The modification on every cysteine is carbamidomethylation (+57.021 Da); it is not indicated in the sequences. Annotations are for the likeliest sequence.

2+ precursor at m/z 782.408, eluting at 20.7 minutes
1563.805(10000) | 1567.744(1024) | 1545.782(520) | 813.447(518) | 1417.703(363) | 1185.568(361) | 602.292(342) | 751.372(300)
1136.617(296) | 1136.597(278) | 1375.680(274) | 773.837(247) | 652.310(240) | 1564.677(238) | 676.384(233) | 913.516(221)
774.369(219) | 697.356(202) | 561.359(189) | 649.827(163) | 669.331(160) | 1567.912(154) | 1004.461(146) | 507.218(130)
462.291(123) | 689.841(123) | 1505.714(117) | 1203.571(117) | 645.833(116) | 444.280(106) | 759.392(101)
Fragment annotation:
  462.291 y4
  561.359 y5 +V
  676.384 y6 +D
  813.447 y7 +H
  1136.597 y10 +SHV
  697.356 y12²⁺ +QE
  652.310 b6
  751.372 b7 +V
  1203.571 b11
  602.292 b11²⁺
  1417.703 b13 +IT
  444.280 y4-H2O
  1185.568 b11-H2O
  649.827 b12-H2O²⁺
  1563.805 precursor
Best hit: GIQESHVHDVTITK (0.99)
PTMs: none
Bonds covered: 9 of 13
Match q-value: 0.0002
Organism: Escherichia coli
Cleavage: one end was not made by the enzyme

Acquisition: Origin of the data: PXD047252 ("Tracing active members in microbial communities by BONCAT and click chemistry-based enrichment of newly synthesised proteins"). The study covers Saccharomyces cerevisiae and Escherichia coli str. K-12 substr. W3110. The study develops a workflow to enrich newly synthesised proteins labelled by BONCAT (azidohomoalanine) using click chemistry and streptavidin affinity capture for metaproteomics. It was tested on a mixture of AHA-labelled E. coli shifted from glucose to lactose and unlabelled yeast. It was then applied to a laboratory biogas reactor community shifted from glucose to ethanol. Sample conditions: extract: newly synthesised protein eluate (amino acid-blocked streptavidin beads). For digestion, trypsin was used. Spectra from Bruker Daltonics timsTOF series.